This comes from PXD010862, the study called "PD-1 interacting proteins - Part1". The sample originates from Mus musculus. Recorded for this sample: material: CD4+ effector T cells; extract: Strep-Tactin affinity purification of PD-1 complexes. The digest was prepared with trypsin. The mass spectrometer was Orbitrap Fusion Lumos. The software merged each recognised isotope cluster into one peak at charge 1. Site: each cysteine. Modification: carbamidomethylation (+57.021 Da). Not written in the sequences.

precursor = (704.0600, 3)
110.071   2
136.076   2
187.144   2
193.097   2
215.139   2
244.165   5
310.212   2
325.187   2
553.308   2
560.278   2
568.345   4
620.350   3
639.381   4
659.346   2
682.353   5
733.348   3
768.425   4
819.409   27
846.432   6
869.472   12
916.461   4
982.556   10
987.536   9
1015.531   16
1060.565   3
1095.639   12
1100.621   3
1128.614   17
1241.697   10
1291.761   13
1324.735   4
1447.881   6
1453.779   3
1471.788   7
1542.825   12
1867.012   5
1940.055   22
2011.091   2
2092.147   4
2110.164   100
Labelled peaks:
mz,ion
110.071,immonium H
1447.881,y13
1940.055,y17
2011.091,y18
2110.164,prec
Interpretation: VAPEEHPVLLTEAPLNPKR
Probability correct: 60%
Alternatives: none found
Observed mass: 2109.158 Da